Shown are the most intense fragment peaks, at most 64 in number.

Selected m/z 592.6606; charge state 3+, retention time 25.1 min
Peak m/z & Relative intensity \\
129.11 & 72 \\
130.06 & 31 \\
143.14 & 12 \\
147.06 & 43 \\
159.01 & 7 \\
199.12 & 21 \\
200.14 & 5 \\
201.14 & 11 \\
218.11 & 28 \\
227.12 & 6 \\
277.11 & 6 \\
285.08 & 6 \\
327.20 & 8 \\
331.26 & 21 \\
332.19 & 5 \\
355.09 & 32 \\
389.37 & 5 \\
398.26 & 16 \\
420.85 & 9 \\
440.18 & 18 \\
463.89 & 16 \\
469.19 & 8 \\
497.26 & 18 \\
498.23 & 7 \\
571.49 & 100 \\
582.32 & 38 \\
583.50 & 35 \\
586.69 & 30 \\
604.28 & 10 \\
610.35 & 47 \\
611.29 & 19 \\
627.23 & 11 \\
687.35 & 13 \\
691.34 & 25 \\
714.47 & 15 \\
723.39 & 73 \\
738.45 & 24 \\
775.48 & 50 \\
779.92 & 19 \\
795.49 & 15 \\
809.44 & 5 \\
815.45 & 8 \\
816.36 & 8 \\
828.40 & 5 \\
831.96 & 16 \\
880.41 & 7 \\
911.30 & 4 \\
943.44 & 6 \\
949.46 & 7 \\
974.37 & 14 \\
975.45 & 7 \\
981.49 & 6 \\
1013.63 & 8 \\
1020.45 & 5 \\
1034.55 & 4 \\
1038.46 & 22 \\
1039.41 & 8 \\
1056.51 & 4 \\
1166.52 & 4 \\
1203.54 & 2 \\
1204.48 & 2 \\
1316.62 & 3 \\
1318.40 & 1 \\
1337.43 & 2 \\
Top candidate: RGLLGIKGTEM[+15.9949]SADIAK
Confidence: 0.99
PTMs: oxidation on M11 | Formula: C75H134N22O25S | Calculated monoisotopic mass: 1774.9611 Da | Share of listed intensity explained: 51% | Measured neutral mass: 1774.960 Da | Order not shown by the fragments: R1-L3, L4-G5, E10-M11, A13-D14
Annotated peaks: a1 (129.11), y1 (147.06), y2-NH3 (201.14), y2 (218.11), b3 (327.20), y3 (331.26), b8++ (398.26), b12+++ (420.85), a5 (469.19), b5 (497.26), b5 M+1 (498.23), a6 (582.32), y6 (604.28), b6 (610.35), b6 M+1 (611.29), b14-H2O++ (714.47), b14++ (723.39), b7 (738.45), b15++ (779.92), b8 (795.49), b16++ (815.45), y8 (880.41), y9 (981.49), y10-H2O (1020.45), y10 (1038.46), y10 M+1 (1039.41), y11 (1166.52)

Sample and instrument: For digestion, trypsin was used. Acquisition details: instrument Orbitrap Fusion, fragmentation HCD. Fragments were measured at unit resolution, so match them within 0.5 m/z.